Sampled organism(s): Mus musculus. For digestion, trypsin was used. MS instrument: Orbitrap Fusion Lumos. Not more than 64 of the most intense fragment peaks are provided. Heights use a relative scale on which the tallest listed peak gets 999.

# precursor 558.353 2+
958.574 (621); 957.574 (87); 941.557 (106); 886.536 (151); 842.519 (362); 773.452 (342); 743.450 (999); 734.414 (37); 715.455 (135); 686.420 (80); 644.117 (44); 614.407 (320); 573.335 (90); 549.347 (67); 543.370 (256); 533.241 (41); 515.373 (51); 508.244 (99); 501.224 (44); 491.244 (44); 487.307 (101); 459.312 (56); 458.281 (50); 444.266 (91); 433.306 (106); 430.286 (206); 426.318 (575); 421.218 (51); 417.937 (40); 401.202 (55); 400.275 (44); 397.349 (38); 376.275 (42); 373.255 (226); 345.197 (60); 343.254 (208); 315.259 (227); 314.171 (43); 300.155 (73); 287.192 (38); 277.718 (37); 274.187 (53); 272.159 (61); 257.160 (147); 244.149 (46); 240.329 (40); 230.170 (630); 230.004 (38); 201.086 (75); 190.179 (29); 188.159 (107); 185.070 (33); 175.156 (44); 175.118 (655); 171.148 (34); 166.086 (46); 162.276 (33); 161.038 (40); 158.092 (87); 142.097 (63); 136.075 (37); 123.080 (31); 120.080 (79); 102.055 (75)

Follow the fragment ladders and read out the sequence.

Charge 2+ and m/z 558.353 put the neutral mass of the precursor at 1114.691 Da.

y series from the C-terminal end, starting value H2O + H+ (19.018):
y1 175.118: +156.100 = R
y2 274.187: +99.069 = V
y3 373.255: +99.068 = V
y5 573.335: +200.080 = possibly A + E (order not shown)
y6 686.420: +113.085 = L/I
y7 773.452: +87.032 = S
Remaining mass between the last y ion and MH+: 342.25 = L/I with the terminal +229.16

b series, reading in from the N-terminus, initial value a proton (1.007):
b1 343.254: +342.247 = L/I with the terminal +229.16
b2 430.286: +87.032 = S
b3 543.370: +113.084 = L/I
b4 614.407: +71.037 = A
b5 743.450: +129.043 = E
b6 842.519: +99.069 = V
Step from the last b ion to MH+ less water: 255.17 = possibly R + V (order not shown)

(+229.16)-LSIAEVVR, calculated mass 1114.691 Da, is the peptide that was matched. The mass differences alone cannot distinguish L from I.

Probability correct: 99%
Explained peaks: E immonium (102.06), y1-NH3 (158.09), y1 (175.12), int AE (201.09), cleaved tag (230.17), y2-NH3 (257.16), int SIA (272.16), y2 (274.19), int AEV (300.16), int IAE (314.17), a1 (315.26), b1 (343.25), y3 (373.26), int SIAE (401.20), b2 (430.29), a3 (515.37), b3 (543.37), parent-H2O 2+ (549.35), y5 (573.34), b4 (614.41), y6 (686.42), a5 (715.46), b5 (743.45), y7 (773.45), b6 (842.52)